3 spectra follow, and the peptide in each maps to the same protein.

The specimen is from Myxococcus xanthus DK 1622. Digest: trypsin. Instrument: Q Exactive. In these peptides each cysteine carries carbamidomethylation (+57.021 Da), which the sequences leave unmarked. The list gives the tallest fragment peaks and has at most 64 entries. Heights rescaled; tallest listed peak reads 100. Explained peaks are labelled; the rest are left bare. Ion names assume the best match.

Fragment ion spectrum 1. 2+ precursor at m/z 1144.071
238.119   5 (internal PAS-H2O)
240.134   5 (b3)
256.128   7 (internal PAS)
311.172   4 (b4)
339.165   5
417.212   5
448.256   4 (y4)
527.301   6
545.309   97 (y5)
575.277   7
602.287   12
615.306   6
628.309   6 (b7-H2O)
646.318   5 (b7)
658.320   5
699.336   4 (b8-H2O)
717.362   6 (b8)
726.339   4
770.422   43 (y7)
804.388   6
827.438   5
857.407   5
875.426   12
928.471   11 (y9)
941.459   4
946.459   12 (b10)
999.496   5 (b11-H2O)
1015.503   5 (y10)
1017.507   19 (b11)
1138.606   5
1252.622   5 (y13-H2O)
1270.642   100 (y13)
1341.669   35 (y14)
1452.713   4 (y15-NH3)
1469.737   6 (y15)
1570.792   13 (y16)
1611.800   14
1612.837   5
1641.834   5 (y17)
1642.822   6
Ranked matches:
1) AAPASTFATQAPGTSGTPQPPFGK	almost certain, 99%

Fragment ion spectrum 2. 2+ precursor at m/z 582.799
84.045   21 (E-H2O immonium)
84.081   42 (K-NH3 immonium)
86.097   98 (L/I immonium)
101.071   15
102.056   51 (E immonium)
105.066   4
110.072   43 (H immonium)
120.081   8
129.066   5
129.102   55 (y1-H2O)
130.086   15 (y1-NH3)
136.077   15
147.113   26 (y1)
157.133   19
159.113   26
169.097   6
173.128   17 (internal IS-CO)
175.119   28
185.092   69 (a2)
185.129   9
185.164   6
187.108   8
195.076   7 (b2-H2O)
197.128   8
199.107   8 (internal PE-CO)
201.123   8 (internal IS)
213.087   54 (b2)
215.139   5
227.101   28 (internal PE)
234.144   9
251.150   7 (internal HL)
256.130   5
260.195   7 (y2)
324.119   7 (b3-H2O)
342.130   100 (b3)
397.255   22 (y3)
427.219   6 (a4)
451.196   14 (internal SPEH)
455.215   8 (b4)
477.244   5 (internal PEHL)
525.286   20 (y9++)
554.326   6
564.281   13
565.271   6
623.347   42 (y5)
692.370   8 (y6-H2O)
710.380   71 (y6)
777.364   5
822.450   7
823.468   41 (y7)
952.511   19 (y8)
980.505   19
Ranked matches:
1) DPEISPEHLK	almost certain, 99%

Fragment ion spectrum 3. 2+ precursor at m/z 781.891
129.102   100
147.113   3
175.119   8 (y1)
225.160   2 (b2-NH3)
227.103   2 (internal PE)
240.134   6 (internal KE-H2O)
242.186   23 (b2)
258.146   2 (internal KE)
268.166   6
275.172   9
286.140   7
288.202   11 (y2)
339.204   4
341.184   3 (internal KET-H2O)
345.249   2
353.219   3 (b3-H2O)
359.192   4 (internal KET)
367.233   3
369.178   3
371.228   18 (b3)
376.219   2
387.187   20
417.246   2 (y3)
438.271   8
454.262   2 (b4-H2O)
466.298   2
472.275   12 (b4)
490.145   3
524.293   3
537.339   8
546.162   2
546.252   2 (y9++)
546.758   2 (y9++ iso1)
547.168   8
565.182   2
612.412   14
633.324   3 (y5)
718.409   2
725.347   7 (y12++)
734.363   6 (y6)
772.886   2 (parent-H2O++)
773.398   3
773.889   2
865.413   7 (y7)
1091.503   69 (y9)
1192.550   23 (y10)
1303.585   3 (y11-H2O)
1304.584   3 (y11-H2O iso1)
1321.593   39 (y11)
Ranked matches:
1) LKETPEMTSEELR	almost certain, 99%

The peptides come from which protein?
Uncharacterized protein (MXAN_6698, Q1CXQ8).

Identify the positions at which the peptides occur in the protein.
AAPASTFATQAPGTSGTPQPPFGK (47-70), DPEISPEHLK (266-275), LKETPEMTSEELR (483-495).

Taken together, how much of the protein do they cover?
47 of its 509 residues (9%).